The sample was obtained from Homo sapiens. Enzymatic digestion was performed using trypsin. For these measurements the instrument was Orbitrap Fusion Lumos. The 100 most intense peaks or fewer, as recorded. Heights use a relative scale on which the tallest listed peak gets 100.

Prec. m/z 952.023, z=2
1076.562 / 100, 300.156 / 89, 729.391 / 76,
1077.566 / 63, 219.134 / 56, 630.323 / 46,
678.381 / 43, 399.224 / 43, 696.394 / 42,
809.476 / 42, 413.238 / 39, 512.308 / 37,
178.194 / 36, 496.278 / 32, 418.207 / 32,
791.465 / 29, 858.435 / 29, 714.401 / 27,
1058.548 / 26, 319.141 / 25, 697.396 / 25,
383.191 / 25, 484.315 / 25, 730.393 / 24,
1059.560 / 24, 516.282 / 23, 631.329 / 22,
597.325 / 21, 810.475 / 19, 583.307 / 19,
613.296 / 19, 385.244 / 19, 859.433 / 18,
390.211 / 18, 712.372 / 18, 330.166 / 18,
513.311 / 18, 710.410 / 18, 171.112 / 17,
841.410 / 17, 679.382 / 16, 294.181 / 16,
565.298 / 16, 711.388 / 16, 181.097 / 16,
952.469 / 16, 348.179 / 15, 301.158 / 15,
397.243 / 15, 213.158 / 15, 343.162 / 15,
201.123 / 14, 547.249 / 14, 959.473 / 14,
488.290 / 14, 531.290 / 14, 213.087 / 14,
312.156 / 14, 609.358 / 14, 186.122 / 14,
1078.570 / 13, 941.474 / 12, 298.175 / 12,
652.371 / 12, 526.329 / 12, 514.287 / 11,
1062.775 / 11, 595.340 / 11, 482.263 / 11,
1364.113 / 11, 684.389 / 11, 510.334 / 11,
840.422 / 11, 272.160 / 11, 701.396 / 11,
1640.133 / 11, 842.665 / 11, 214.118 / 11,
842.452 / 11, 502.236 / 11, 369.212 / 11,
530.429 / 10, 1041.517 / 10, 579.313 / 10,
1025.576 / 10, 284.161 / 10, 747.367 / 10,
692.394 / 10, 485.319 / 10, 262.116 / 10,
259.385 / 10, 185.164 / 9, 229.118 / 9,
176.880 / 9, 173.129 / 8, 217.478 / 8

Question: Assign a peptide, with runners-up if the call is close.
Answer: LGEIVTTIPTIGFNVETV
Confidence: 99%

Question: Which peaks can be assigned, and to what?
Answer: y10 = 1076.56; b3 = 300.16; y10 iso1 = 1077.57; y2 = 219.13; internal PTIGFN = 630.32; internal GEIV = 399.22; b7-H2O = 696.39; b8-H2O = 809.48; b4 = 413.24; b5 = 512.31; internal GFNV = 418.21; b7 = 714.40; y10-H2O = 1058.55; internal GFN = 319.14; b7-H2O iso1 = 697.40; a5 = 484.32; y10-H2O iso1 = 1059.56; internal PTIGF = 516.28; internal PTIGFN iso1 = 631.33; b8-H2O iso1 = 810.48; a4 = 385.24; y3-H2O = 330.17; b5 iso1 = 513.31; b2 = 171.11; y3 = 348.18; b3 iso1 = 301.16; internal NVE = 343.16; y2-H2O = 201.12; y10 iso2 = 1078.57; b6-H2O = 595.34; a3 = 272.16; internal PTIG = 369.21; y7-H2O = 747.37; a5 iso1 = 485.32